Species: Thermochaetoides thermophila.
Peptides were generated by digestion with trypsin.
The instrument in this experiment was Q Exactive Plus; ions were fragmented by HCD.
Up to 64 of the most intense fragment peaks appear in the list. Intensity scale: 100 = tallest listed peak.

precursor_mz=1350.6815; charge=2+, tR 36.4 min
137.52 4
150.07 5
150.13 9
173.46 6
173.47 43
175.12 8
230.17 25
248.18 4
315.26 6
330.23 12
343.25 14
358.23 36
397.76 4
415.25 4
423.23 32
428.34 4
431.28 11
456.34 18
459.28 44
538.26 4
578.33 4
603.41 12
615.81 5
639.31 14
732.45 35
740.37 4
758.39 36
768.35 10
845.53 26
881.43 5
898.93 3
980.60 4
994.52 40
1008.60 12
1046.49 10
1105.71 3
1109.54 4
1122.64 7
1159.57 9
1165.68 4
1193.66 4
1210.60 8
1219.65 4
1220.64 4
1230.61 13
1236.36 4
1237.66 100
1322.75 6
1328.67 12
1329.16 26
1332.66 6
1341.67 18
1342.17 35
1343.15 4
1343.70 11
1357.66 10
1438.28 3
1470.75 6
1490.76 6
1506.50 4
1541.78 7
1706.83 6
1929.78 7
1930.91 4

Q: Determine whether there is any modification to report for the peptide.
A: Yes, the following: a TMT 6/10/11-plex tag on the N-terminus.

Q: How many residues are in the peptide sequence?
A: Residues: 22.

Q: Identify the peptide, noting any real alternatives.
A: [TMT6plex]-QTPSDSSNLALFTDLLETDFTR [99%]

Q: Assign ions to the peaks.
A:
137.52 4 ?
150.07 5 ?
150.13 9 ?
173.46 6 ?
173.47 43 ?
175.12 8 y1+
230.17 25 whole tag
248.18 4 ?
315.26 6 ?
330.23 12 a1+
343.25 14 ?
358.23 36 b1+
397.76 4 ?
415.25 4 ?
423.23 32 y3+
428.34 4 ?
431.28 11 a2+
456.34 18 ?
459.28 44 b2+
538.26 4 y4+
578.33 4 ?
603.41 12 ?
615.81 5 ?
639.31 14 y5+
732.45 35 ?
740.37 4 b5-H2O+
758.39 36 b5+
768.35 10 y6+
845.53 26 ?
881.43 5 y7+
898.93 3 ?
980.60 4 ?
994.52 40 y8+
1008.60 12 ?
1046.49 10 b8+
1105.71 3 ?
1109.54 4 y9+
1122.64 7 ?
1159.57 9 b9+
1165.68 4 ?
1193.66 4 ?
1210.60 8 y10+
1219.65 4 ?
1220.64 4 ?
1230.61 13 b10+
1236.36 4 ?
1237.66 100 ?
1322.75 6 ?
1328.67 12 ?
1329.16 26 ?
1332.66 6 ?
1341.67 18 prec-H2O++
1342.17 35 prec-NH3++
1343.15 4 ?
1343.70 11 b11+
1357.66 10 y11+
1438.28 3 ?
1470.75 6 y12+
1490.76 6 b12+
1506.50 4 ?
1541.78 7 y13+
1706.83 6 b14+
1929.78 7 ?
1930.91 4 ?

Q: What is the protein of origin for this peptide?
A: GH16 domain-containing protein (CTHT_0023010, G0S4P0, Chaetomium thermophilum), residues 75 to 96.